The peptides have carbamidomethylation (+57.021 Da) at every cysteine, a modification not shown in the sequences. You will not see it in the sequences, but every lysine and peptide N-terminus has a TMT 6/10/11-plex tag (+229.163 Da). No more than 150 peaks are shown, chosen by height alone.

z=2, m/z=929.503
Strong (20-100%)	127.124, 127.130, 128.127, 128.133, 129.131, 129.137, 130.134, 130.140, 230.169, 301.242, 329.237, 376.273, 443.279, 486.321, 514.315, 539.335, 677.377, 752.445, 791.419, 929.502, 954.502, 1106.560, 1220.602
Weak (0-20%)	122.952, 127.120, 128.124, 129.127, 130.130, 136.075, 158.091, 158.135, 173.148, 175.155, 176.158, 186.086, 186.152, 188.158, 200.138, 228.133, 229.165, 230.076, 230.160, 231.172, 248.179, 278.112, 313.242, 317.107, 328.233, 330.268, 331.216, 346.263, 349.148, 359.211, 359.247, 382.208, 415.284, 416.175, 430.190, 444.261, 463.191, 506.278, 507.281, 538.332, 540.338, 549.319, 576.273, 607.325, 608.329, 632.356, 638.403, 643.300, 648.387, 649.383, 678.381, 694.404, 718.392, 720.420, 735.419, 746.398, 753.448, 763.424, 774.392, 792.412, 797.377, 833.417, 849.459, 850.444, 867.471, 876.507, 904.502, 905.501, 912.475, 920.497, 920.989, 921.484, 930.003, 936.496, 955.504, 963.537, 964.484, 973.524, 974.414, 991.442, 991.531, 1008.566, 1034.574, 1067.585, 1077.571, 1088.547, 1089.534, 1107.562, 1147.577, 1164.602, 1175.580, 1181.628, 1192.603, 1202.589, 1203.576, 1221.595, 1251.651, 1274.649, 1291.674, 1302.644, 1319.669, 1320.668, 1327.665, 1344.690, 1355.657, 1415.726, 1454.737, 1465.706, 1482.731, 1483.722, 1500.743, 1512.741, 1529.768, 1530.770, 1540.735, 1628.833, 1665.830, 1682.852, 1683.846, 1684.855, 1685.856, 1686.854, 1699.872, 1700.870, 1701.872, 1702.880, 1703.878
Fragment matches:
- 230.169: whole tag
- 130.140: reporter ion
- 129.137: reporter ion
- 128.127: reporter ion
- 929.502: prec(2+)
- 128.133: reporter ion
- 130.134: reporter ion
- 129.131: reporter ion
- 127.124: reporter ion
- 127.130: reporter ion
- 791.419: b5
- 539.335: y2
- 752.445: y4
- 376.273: y1
- 443.279: b2
- 514.315: b3
- 1106.560: b8
- 677.377: b4
- 329.237: b1
- 301.242: a1
- 954.502: y6
- 1220.602: b9
- 486.321: a3
- 904.502: b6
- 920.989: prec-17(2+)
- 1181.628: y8
- 649.383: a4
- 1319.669: b10
- 1067.585: y7
- 638.403: y3
- 867.471: y5
- 1529.768: y11
- 1344.690: y9
- 991.531: b7
- 876.507: a6
- 930.003: prec(2+) iso1
- 763.424: a5
- 136.075: immonium Y
- 1415.726: y10
- 1291.674: a10
- 1482.731: b11
- 1192.603: a9
- 415.284: a2
- 920.497: prec-18(2+)
- 1089.534: b8-17
- 1164.602: y8-17
- 1203.576: b9-17
- 735.419: y4-17
- 349.148: internal NAY
- 1221.595: b9 iso1
- 1512.741: y11-17
- 1107.562: b8 iso1
- 1302.644: b10-17
- 278.112: internal YN
- 774.392: b5-17
- 186.086: internal NA
- 463.191: internal NAYN
- 1088.547: b8-18
- 753.448: y4 iso1
- 1320.668: b10 iso1
- 1454.737: a11
- 936.496: y6-18
- 1483.722: b11 iso1
- 128.124: reporter ion
- 678.381: b4 iso1
- 231.172: whole tag iso1
- 158.091: internal NA-28
- 963.537: a7
- 540.338: y2 iso1
- 905.501: b6 iso1
- 317.107: internal SDN
- 955.504: y6 iso1
- 850.444: y5-17
- 228.133: internal NL
- 130.130: reporter ion
- 129.127: reporter ion
- 1530.770: y11 iso1
- 416.175: internal SDNV
- 1202.589: b9-18
- 1327.665: y9-17
- 127.120: reporter ion
- 200.138: internal NL-28
- 849.459: y5-18
- 430.190: internal NLSD
- 921.484: prec-17(2+) iso1
- 359.247: y1-17
- 230.076: internal DN
- 973.524: b7-18
- 1465.706: b11-17
Assignment: VNAYNLSDNVYK
Estimated confidence: high, 99%
Share of listed intensity explained: 90%; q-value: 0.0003

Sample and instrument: Digested with trypsin. Ion dissociation was performed by HCD.